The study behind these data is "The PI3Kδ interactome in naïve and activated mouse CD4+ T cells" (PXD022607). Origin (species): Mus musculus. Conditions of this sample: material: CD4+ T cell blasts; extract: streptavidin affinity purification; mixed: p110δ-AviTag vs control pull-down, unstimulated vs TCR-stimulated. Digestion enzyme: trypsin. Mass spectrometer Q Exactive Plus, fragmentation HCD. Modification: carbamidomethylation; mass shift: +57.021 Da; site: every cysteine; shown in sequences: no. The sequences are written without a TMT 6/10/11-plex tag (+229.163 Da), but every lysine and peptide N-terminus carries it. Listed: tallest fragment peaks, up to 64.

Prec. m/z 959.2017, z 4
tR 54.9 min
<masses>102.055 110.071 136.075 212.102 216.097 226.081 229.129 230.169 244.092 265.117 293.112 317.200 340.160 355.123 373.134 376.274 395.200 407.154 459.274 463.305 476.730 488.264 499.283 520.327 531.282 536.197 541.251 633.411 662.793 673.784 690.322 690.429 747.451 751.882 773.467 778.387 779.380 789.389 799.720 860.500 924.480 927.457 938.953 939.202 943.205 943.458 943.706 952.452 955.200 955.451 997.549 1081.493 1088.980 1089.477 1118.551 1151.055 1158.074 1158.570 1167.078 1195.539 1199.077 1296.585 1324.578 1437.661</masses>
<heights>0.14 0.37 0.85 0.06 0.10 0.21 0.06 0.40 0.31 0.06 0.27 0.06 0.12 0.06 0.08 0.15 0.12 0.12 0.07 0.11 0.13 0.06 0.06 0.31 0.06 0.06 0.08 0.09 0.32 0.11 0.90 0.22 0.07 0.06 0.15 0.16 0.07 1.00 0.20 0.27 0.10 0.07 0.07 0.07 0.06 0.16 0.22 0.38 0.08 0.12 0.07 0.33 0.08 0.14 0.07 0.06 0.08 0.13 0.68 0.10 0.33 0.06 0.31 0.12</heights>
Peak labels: nothing assigned
Call: unidentified
Observed mass: 3832.778 Da